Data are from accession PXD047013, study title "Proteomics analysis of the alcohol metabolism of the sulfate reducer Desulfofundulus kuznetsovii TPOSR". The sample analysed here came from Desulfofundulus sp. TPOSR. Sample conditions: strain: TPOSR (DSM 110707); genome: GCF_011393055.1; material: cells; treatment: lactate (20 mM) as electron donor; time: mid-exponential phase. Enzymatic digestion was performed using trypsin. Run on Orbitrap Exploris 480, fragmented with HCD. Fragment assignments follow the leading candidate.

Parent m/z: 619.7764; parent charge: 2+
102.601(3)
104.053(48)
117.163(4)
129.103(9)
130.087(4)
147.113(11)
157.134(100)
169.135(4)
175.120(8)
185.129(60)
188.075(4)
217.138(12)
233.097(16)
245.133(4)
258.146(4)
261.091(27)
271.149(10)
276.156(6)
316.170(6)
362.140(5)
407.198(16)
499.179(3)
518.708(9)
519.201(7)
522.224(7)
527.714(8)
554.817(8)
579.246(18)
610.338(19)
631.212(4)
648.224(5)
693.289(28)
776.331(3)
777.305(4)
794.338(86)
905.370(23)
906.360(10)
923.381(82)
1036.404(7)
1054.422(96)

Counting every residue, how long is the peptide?
Number of residues: 11.

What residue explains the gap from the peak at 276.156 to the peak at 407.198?
Between the peaks lies a gap of 131.042, matching methionine (M), for which the residue mass is 131.040.

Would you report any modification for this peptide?
The answer is no.

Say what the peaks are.
y1 +K = 147.113, y2 +E = 276.156, y3 +M = 407.198, y4 +D = 522.224, y5 +G = 579.246, y6 +N = 693.289, y7 +T = 794.338, y8 +E = 923.381, y9 +M = 1054.422, y9 2+ = 527.714, b2 +AL = 185.129, b3 +M = 316.170, y1-H2O = 129.103, y1-NH3 = 130.087, y2-H2O = 258.146, y7-H2O = 776.331, y7-NH3 = 777.305, y8-H2O = 905.370, y8-NH3 = 906.360, y9-H2O = 1036.404, y9-H2O 2+ = 518.708, y9-NH3 2+ = 519.201, a2 = 157.134, LM-CO internal = 217.138, ME-CO internal = 233.097, LM internal = 245.133, ME internal = 261.091, MET internal = 362.140, immonium M = 104.053

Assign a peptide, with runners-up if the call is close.
* ALMETNGDMEK	99%

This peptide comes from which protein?
Elongation factor Ts (tsf, A0A1M6B2X9, Desulfofundulus thermosubterraneus), residues 26 to 36.

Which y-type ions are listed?
y1, y2, y3, y4, y5, y6, y7, y8 and y9.

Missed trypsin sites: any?
None present.

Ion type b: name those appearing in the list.
b2 and b3.